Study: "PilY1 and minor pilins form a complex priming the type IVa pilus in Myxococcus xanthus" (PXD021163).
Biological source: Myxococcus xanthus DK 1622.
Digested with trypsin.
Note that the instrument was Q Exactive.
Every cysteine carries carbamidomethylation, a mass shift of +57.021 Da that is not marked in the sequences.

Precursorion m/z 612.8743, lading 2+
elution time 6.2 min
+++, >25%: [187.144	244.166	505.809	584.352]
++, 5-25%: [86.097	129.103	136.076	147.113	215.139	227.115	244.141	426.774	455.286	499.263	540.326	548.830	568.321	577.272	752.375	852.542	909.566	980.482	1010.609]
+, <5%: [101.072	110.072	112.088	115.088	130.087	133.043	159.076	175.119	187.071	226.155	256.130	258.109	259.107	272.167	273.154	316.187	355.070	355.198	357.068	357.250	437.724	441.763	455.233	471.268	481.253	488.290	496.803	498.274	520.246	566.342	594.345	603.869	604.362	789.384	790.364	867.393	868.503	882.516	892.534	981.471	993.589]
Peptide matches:
  TITGPNKRPLK 98%
PTMs: none
Chemical formula: C54H97N17O15
Precursor mass error: -0.8 ppm
Cleavages seen: 5 of 10
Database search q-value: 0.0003
Protein: DNA-directed RNA polymerase subunit beta' (rpoC, Q1D7U2)
Order taken from the database: T1-I2, P5-R8, P9-L10
Fragment assignments: 147.113: y1 | 357.250: y3 | 852.542: y7 | 426.774: y7++ | 909.566: y8 | 455.286: y8++ | 1010.609: y9 | 505.809: y9++ | 215.139: b2 | 316.187: b3 | 868.503: b8 | 129.103: y1-H2O | 130.087: y1-NH3 | 892.534: y8-NH3 | 993.589: y9-NH3 | 496.803: y9-H2O++ | 355.198: b4-H2O | 187.144: a2 | 603.869: precursor-H2O++ | 604.362: precursor-NH3++ | 256.130: internal TGP | 86.097: immonium L/I | 112.088: immonium R-NH3